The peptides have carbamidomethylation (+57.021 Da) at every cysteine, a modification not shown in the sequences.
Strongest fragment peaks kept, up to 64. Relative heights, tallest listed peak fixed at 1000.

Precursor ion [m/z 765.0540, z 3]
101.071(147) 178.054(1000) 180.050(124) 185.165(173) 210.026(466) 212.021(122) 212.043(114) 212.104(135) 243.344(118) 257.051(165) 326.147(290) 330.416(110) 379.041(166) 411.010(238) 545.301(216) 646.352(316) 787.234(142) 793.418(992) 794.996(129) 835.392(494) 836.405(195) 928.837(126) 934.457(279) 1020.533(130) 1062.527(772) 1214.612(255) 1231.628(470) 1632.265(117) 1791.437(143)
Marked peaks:
101.071 → imm. Q
185.165 → a2
212.104 → int PN
326.147 → int PNN
545.301 → y5
646.352 → y6
793.418 → y7
835.392 → b8
836.405 → y15-NH3²⁺
934.457 → b9
1020.533 → y9
1062.527 → b10
1214.612 → y11-NH3
1231.628 → y11
Putative peptide: LVTHGPDDVQPNNIFTGEIAR, 90%
Mods: none; Calculated mass: 2292.1499 Da; Precursor error: -4.2 ppm; Explained intensity: 60%; Backbone bonds with an ion: 7 of 20; Residues the ladder does not order: L1-D8, P11-N12, N13-I14, G17-R21

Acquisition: Protease used: trypsin. How were the spectra acquired? On Q Exactive, using HCD.